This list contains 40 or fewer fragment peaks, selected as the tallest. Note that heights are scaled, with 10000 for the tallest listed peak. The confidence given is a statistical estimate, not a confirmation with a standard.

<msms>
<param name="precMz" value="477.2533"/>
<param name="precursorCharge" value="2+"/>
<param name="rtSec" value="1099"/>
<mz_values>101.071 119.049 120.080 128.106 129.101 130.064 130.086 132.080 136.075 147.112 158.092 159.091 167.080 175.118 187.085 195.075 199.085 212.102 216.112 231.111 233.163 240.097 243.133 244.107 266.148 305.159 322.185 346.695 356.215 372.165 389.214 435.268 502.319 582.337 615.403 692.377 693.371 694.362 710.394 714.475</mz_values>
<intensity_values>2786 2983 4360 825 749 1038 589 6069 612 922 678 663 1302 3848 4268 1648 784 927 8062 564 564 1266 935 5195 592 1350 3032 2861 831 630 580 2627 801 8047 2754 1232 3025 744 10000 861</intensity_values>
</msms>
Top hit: GWQFLFR - 99%
PTMs: none
Mass error: +0.1 ppm
Intensity explained: 60%
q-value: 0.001
Measured neutral mass: 952.492 Da
Order not shown by the fragments: G1-W2
Assignments: 101.07 = immonium Q | 120.08 = immonium F | 158.09 = y1-NH3+ | 159.09 = immonium W | 175.12 = y1+ | 216.11 = a2+ | 244.11 = b2+ | 305.16 = y2-NH3+ | 322.19 = y2+ | 372.17 = b3+ | 389.21 = int QFL | 435.27 = y3+ | 582.34 = y4+ | 693.37 = y5-NH3+ | 710.39 = y5+

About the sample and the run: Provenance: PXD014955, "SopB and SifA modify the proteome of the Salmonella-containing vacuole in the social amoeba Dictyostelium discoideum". The study's record names Dictyostelium discoideum and Salmonella enterica subsp. enterica serovar Typhimurium str. 14028S. Experimental condition: fraction: gel slice 6. Enzyme used for proteolysis: trypsin. The instrument was Q Exactive, and the fragmentation method was HCD.